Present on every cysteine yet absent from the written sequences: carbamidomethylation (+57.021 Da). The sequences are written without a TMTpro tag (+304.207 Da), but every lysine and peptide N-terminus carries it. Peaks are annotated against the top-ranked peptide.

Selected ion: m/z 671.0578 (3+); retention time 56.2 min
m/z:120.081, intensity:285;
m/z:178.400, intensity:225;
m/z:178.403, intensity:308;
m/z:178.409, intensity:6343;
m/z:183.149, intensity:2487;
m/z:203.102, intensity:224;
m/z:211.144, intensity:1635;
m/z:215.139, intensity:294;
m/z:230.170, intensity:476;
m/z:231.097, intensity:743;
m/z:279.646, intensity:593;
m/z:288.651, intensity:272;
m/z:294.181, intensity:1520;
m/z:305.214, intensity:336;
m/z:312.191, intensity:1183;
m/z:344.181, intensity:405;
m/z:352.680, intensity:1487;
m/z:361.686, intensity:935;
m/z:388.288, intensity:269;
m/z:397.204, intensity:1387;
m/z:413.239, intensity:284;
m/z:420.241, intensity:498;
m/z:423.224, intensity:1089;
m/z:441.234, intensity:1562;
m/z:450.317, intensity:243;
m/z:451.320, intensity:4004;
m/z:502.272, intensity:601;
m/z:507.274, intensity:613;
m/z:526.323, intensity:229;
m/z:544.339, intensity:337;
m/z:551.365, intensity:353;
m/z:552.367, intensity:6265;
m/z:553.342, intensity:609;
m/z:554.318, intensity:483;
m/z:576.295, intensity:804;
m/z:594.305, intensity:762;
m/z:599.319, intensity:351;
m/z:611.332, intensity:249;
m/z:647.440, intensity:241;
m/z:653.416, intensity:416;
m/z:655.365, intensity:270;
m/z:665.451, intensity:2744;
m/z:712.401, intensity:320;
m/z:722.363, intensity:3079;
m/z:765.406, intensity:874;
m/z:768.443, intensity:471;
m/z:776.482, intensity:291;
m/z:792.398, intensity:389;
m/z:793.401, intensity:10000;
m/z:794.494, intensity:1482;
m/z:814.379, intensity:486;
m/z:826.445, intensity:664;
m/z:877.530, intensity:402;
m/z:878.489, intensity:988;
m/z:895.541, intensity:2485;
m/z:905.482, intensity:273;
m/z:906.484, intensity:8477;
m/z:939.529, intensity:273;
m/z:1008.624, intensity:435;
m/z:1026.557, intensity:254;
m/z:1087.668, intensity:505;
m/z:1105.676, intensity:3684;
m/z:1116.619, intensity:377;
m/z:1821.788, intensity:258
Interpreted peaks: 451.32 (y1 +K), 552.37 (y2 +T), 665.45 (y3 +L), 794.49 (y4 +E), 895.54 (y5 +T), 1008.62 (y6 +I), 1105.68 (y7 +P), 553.34 (y7(2+)), 420.24 (b1 +D), 507.27 (b2 +S), 594.31 (b3 +S), 722.36 (b4 +Q), 793.40 (b5 +A), 906.48 (b6 +I), 1116.62 (b8 +PI), 647.44 (y3-18), 776.48 (y4-18), 877.53 (y5-18), 1087.67 (y7-18), 544.34 (y7-18(2+)), 576.30 (b3-18), 765.41 (a5), 878.49 (a6), 183.15 (internal IP-28), 203.10 (internal TE-28), 211.14 (internal IP), 215.14 (internal IT), 231.10 (internal TE), 294.18 (internal PIT-18), 312.19 (internal PIT), 344.18 (internal ITE), 441.23 (internal PITE), 554.32 (internal PITEL), 655.37 (internal PITELT), 305.21 (tag ion)
Sequence: DSSQAIPITELTK
Confidence: 0.99
Calculated mass: 2010.1494 Da; Precursor mass error: +1.1 ppm; Bonds covered: 12 of 12; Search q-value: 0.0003; Protein: Zinc finger protein 8 (ZNF8, P17098); Order not shown by the fragments: none

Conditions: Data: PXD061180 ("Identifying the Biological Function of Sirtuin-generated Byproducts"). The biological source of the sample is Homo sapiens. Sample details: strain: HCT116; material: cell lysate; extract: soluble fraction after 48-58 °C heat gradient; multiplexed treatments: water control, O-acetyl-ADP-ribose, ADP-ribose, nicotinamide, NAD, AMP (1 mM each). Proteins were cut into peptides with trypsin. For these measurements the instrument was Orbitrap Fusion Lumos and fragmentation was done by HCD.